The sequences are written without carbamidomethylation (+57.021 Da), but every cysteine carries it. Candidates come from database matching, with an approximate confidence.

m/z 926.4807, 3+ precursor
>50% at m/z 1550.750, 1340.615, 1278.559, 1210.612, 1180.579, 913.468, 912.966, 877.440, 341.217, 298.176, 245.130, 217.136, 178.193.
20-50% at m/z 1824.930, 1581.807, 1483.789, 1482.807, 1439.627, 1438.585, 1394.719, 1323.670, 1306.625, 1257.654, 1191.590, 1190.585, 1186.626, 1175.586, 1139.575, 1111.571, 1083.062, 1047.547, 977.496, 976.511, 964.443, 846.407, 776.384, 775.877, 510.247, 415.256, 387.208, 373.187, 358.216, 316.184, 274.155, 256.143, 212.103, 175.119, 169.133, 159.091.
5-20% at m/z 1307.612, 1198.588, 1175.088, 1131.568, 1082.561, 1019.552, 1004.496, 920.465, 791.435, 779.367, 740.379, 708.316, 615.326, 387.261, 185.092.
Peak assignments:
- 159.091: imm(W)
- 175.119: y1
- 212.103: GGP internal
- 217.136: a2
- 245.130: b2
- 358.216: b3
- 387.208: MLAA internal
- 615.326: PFWAL internal
- 740.379: y6
- 877.440: y7
- 912.966: y15++
- 913.468: y15++ iso1
- 920.465: parent-H2O+++
- 976.511: y8
- 977.496: y16++
- 1019.552: b19++
- 1047.547: y9
- 1082.561: y18++
- 1083.062: y18++ iso1
- 1131.568: b21-H2O++
- 1139.575: y20++
- 1175.088: y21++
- 1175.586: b22-NH3++
- 1210.612: y10
- 1323.670: y11
- 1394.719: y12
- 1824.930: y15
Best candidate: LMLAAGGPLEPFWALYAVHNQSHVR
Assignment confidence: secure, 99%
PTMs: none
Molecular formula: C129H193N35O32S
Precursor mass error: -2.5 ppm
Matched intensity: 44%
Bonds covered: 15 of 24
Taxon: Homo sapiens
Residues whose order the peaks leave open: L1-M2, P8-L9, P11-W13, N20-V24

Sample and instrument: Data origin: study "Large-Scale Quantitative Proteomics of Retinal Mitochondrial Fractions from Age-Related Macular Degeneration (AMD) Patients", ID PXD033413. The sample material stems from Homo sapiens. Sample details: material: retinal pigment epithelium, organelle-enriched fraction; clinical group: no AMD (Minnesota Grading System stage 1). Proteins were cut into peptides with trypsin. Acquired on Orbitrap Fusion Lumos.